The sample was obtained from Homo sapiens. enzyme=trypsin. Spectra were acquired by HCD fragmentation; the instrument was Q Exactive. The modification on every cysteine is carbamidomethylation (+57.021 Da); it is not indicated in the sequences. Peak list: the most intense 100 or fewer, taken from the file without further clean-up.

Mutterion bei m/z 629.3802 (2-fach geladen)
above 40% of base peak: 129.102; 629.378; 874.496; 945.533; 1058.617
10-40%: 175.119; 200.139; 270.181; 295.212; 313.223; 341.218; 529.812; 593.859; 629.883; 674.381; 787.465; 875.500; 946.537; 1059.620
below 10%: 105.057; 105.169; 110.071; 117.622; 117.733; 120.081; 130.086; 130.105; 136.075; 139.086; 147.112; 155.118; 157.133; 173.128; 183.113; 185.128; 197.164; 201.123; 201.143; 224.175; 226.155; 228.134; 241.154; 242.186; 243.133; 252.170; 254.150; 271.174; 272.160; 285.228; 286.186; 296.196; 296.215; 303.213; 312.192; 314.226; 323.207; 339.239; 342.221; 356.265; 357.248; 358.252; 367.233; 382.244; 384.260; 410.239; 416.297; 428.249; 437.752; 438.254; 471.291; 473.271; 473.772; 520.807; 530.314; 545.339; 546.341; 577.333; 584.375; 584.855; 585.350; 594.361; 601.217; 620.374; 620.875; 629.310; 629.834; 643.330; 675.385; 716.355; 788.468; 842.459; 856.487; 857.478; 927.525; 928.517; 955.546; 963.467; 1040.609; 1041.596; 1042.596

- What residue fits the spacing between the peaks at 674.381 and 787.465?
  The observed gap, 113.084, agrees with the residue mass of leucine or isoleucine (L/I), 113.084.

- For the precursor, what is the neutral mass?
  1256.746 Da; that is (m/z − 1.00728) times 2.

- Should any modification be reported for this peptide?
  Nope.

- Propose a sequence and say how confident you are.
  {"AKLASLEELKR": "99%"}

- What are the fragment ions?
  157.133 = int(LA-CO), 173.128 = int(SL-CO), 175.119 = y1, 183.113 = b2-NH3, 185.128 = int(LA), 200.139 = b2, 201.123 = int(SL), 201.143 = b2 isotope, 242.186 = int(KL), 243.133 = int(LE), 254.150 = int(LAS-H2O), 272.160 = int(LAS), 285.228 = a3, 286.186 = y2-NH3, 295.212 = b3-H2O, 296.196 = b3-NH3, 296.215 = b3-H2O isotope, 303.213 = y2, 313.223 = b3, 314.226 = b3 isotope, 356.265 = a4, 367.233 = b4-NH3, 384.260 = b4, 416.297 = y3, 437.752 = y7++, 438.254 = y7++ isotope, 471.291 = b5, 473.271 = y8++, 473.772 = y8++ isotope, 520.807 = y9-H2O++, 529.812 = y9++, 530.314 = y9++ isotope, 545.339 = y4, 546.341 = y4 isotope, 584.375 = b6, 584.855 = y10-H2O++, 593.859 = y10++, 594.361 = y10++ isotope, 620.374 = precursor-H2O++, 620.875 = precursor-H2O++ isotope, 629.378 = precursor++, 629.883 = precursor++ isotope, 674.381 = y5, 675.385 = y5 isotope, 787.465 = y6, 788.468 = y6 isotope, 842.459 = b8, 856.487 = y7-H2O, 857.478 = y7-NH3, 874.496 = y7, 875.500 = y7 isotope, 927.525 = y8-H2O, 945.533 = y8, 946.537 = y8 isotope, 955.546 = b9, 1040.609 = y9-H2O, 1041.596 = y9-NH3, 1042.596 = y9-NH3 isotope, 1058.617 = y9, 1059.620 = y9 isotope

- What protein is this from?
  Desmoplakin (DSP, P15924), residues 1074 to 1084.

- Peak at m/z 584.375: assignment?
  You are looking at b6 at m/z 584.375, which corresponds to the first 6 residues (AKLASL), charge 1+.

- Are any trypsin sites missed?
  Count: 2. Location: after K2 and K10.

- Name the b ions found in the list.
  b2, b3, b4, b5, b6, b8 and b9.